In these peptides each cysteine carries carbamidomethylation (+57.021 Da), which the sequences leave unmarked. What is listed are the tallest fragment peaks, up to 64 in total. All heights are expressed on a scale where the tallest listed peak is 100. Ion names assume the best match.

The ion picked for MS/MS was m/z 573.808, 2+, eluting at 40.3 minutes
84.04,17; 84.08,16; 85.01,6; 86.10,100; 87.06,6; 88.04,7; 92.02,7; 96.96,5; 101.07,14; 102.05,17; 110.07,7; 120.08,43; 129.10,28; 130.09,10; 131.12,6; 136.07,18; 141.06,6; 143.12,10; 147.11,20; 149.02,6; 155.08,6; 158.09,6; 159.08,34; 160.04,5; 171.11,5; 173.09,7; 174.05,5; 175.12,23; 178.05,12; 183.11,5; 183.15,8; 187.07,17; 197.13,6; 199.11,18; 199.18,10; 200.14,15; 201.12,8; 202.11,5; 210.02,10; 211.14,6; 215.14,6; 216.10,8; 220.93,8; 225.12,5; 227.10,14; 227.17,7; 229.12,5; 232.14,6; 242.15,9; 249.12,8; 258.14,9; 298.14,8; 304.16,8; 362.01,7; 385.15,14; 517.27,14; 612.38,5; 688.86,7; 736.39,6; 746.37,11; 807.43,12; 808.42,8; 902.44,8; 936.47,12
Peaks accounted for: y1 +K 147.11; y6 736.39; y7 +A 807.43; y8 +E 936.47; y9²⁺ +P 517.27; b2 +IP 211.14; y1-H2O 129.10; y1-NH3 130.09; y2-NH3 258.14; a2 183.15; int PEA 298.14; imm. E-H2O 84.04; imm. K-NH3 84.08; imm. L/I 86.10; imm. N 87.06; imm. Q 101.07; imm. E 102.05; imm. F 120.08
Suggested sequence: IPEASLNFQK
Conf.: 99%
PTMs: none
Elemental formula: C52H83N13O16
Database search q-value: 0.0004
Measured neutral mass: 1145.601 Da

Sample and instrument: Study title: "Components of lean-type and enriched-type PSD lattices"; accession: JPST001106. The study purifies postsynaptic density lattices from rat forebrain synaptic plasma membranes using different octylglucoside detergent concentrations, giving enriched-type and lean-type preparations. Shotgun proteomics of detergent-soluble and insoluble fractions identifies a minimum essential cytoskeleton, tubulin-based, and associated non-essential proteins. Experimental condition: organism: Rattus norvegicus. Proteolytic enzyme: trypsin. Fragmentation: HCD; instrument: Q Exactive.